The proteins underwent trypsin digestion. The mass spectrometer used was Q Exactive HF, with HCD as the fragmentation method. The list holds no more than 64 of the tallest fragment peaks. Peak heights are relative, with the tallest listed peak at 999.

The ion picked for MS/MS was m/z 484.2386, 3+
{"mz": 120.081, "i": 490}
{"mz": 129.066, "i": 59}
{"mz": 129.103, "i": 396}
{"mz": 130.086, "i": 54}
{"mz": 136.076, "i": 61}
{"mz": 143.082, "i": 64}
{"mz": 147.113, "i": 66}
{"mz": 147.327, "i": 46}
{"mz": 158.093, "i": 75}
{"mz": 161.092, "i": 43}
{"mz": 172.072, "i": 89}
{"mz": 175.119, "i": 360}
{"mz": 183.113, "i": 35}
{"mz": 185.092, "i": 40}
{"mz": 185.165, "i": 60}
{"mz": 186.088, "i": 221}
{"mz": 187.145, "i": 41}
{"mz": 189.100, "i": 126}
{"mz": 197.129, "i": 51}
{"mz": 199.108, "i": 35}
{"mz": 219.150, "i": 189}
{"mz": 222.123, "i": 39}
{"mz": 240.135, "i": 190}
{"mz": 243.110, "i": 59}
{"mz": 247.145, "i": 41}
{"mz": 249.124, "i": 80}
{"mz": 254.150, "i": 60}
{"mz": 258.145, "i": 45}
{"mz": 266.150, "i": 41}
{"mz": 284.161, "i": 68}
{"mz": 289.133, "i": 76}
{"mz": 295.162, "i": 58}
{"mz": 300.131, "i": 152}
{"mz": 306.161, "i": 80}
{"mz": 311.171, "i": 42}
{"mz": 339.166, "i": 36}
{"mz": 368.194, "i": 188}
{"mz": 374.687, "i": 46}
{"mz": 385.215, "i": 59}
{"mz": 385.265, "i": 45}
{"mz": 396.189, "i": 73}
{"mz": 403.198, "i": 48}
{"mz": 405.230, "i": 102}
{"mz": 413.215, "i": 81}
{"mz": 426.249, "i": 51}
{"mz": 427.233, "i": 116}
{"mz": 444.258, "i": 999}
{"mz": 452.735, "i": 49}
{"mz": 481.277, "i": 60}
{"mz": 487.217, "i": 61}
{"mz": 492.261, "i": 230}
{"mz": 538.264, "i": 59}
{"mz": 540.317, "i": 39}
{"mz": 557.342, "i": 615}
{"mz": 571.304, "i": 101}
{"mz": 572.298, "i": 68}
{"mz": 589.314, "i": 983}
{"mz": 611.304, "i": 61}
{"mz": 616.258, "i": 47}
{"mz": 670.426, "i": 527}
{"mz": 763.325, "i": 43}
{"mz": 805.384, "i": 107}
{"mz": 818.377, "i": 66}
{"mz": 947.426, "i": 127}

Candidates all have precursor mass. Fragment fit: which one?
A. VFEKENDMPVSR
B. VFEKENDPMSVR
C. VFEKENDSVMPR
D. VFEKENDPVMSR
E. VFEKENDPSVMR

Which one? E, VFEKENDPSVMR. For the b and y ions, the match counts are 7 for A, 8 for B, 7 for C, 8 for D and 10 for E.

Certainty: almost certain
Peak labels:
175.119: y1
306.161: y2
405.230: y3
492.261: y4
589.314: y5
295.162: y5^2
818.377: y7
947.426: y8
538.264: y9^2
247.145: b2
158.093: y1-NH3
289.133: y2-NH3
571.304: y5-H2O
219.150: a2
266.150: int(PSV-H2O)
284.161: int(PSV)
487.217: int(KEND)
120.081: Imm-F